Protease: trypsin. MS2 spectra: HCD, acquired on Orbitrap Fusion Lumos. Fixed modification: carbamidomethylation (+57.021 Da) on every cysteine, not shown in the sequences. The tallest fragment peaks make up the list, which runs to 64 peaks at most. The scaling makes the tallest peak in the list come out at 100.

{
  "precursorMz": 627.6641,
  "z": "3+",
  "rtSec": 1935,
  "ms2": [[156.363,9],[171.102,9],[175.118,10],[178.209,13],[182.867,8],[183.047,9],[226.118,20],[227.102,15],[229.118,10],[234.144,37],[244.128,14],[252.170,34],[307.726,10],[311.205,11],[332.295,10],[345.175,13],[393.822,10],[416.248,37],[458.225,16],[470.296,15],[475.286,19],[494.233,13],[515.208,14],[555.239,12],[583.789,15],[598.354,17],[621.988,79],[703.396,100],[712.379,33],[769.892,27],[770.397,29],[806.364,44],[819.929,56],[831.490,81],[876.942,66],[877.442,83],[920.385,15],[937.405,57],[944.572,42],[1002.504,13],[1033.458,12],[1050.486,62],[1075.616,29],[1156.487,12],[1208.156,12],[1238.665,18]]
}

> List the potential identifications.
KDVDNAYMIKVELQSK
Match confidence: confident

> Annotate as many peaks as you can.
y2 = 234.144; y4 = 475.286; y6 = 703.396; y7 = 831.490; y7++ = 416.248; y8 = 944.572; y9 = 1075.616; y10 = 1238.665; y12++ = 712.379; y13++ = 769.892; y15++ = 876.942; b2 = 244.128; b4 = 458.225; b7 = 806.364; b8 = 937.405; b9 = 1050.486; y3-NH3 = 345.175; b2-H2O = 226.118; b2-NH3 = 227.102; b5-NH3 = 555.239; b8-NH3 = 920.385; b9-NH3 = 1033.458; parent-NH3+++ = 621.988; internal-VE = 229.118; internal-IKVE = 470.296; y13++ isotope = 770.397; y15++ isotope = 877.442

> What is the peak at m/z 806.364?
Peak m/z 806.364 -> b7: the first 7 residues (KDVDNAY), charge 1+.

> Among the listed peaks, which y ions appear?
y2, y4, y6, y7, y8, y9, y10, y12, y13 and y15.

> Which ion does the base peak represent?
The ion y6 accounts for m/z 703.396: the last 6 residues (VELQSK), charge 1+.